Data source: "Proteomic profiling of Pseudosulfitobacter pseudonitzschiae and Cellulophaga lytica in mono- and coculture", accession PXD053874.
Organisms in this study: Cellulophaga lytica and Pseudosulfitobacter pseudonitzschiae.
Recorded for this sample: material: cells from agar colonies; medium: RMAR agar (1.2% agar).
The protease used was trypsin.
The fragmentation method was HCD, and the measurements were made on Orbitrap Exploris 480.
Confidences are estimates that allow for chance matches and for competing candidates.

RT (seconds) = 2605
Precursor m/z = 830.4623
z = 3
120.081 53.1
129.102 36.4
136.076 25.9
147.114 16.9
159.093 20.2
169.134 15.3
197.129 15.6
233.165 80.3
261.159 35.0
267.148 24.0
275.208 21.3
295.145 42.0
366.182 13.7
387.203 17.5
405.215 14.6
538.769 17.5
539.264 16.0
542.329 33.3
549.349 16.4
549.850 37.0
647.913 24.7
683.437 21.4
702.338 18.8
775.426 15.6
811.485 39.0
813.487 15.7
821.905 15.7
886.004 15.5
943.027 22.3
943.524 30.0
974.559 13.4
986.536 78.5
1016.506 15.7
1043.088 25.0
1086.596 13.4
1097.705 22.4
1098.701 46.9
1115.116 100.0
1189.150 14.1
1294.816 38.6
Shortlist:
  LFGSISNIDLAAAIEKAGQSIDKK, 0.90
Mods: none
Monoisotopic mass: 2488.3537 Da
Bonds covered: 10 of 23
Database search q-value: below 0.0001
Residues whose order the peaks leave open: L1-F2, I8-E15, K16-A17, G18-D22
What each peak is:
* 147.114 = y1+
* 275.208 = y2+
* 775.426 = y7+
* 974.559 = y9+
* 886.004 = y17++
* 943.027 = y18++
* 986.536 = y19++
* 1043.088 = y20++
* 1086.596 = y21++
* 1115.116 = y22++
* 261.159 = b2+
* 405.215 = b4+
* 129.102 = y1-H2O+
* 387.203 = b4-H2O+
* 702.338 = b7-NH3+
* 233.165 = a2+
* 120.081 = imm F
* 943.524 = y18++ iso1